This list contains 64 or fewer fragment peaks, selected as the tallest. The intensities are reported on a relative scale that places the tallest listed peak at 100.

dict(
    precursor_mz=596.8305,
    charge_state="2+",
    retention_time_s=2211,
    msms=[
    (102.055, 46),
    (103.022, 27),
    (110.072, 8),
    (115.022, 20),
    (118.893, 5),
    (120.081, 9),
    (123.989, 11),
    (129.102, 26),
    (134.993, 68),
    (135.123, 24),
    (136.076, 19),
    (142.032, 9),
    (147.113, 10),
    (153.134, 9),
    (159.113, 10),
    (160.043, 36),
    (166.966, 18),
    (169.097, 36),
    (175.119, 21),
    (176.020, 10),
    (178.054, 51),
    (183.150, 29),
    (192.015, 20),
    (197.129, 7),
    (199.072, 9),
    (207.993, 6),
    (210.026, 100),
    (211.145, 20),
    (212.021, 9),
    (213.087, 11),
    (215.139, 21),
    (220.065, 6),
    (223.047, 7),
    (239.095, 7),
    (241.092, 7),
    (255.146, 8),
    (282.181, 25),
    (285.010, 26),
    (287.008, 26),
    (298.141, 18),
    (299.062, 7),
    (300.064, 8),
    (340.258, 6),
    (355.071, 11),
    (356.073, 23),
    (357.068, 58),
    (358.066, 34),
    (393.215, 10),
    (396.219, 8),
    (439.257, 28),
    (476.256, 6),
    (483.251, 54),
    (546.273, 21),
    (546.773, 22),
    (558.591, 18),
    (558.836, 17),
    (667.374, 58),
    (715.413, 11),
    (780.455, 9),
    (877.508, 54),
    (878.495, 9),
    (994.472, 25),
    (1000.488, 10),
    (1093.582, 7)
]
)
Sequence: VSEPLAISNEK[Label:13C(6)]
ID confidence: 0.99
Modified residues: a heavy SILAC label on K11 | Chemical formula: C45[13C]6H87N13O19 | Monoisotopic mass: 1191.6442 Da | Error: +1.8 ppm | Bonds covered: 8 of 10 | Source protein: Probable helicase senataxin (Setx, A2AKX3) | Protein's organism: Mus musculus
Marked peaks: 667.374 = y6 | 877.508 = y8 | 483.251 = y4 | 102.055 = immonium E | 169.097 = b2-H2O | 439.257 = y8^2+ | 282.181 = y2 | 135.123 = y1-H2O | 298.141 = b3-H2O | 159.113 = a2 | 780.455 = y7 | 153.134 = y1 | 396.219 = y3 | 1093.582 = y10

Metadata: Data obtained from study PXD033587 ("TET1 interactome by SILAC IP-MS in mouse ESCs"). Derived from Mus musculus. Experimental condition: material: embryonic stem cells; silac mix: Tet1 FLAG IP (light) vs empty vector IP (heavy). Proteins were subjected to digestion with trypsin. Precursors were fragmented using HCD; instrument: LTQ Orbitrap Velos.